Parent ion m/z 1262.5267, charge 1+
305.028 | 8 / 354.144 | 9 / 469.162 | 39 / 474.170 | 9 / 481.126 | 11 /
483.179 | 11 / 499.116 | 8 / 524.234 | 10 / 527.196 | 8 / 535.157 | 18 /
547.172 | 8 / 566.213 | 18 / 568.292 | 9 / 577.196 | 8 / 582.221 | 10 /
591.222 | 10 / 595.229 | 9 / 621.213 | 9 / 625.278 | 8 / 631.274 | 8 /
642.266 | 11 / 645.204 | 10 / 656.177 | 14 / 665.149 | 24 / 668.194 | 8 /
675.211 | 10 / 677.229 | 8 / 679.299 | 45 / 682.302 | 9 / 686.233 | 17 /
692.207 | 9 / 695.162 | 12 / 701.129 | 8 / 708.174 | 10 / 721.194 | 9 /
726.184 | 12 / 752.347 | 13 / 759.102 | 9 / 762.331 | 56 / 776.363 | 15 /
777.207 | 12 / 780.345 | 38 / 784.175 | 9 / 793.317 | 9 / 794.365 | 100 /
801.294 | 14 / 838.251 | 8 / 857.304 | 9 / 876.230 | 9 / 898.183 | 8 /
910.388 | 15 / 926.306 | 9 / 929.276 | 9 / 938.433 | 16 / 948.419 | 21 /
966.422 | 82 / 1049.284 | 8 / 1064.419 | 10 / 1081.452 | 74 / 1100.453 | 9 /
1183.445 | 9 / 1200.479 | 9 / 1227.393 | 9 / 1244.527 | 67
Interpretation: HTDDPLTWDY
Confidence: very strong, 99%
Share of listed intensity explained: 55%; Bond coverage: 7 of 9; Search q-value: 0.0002; From protein: U3 small nucleolar RNA-associated protein 6 homolog (UTP6, Q9NYH9); Taxon: Homo sapiens; Residues the ladder does not order: H1-D3
Ions assigned: b3+ (354.144) | b4+ (469.162) | y3+ (483.179) | b5+ (566.213) | b6+ (679.299) | a7+ (752.347) | b7-H2O+ (762.331) | y6-H2O+ (776.363) | b7+ (780.345) | y6+ (794.365) | a8+ (938.433) | b8-H2O+ (948.419) | b8+ (966.422) | b9+ (1081.452) | p-H2O+ (1244.527)

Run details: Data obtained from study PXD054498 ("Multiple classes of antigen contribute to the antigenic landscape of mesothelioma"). Organism: Homo sapiens. Sample conditions: material: pleural effusion cells; clinical group: epithelioid malignant pleural mesothelioma; extract: HLA class I peptides (W6/32 immunoprecipitation). A protease was not used on the sample before the peptides were measured. The instrument was Bruker Daltonics timsTOF series.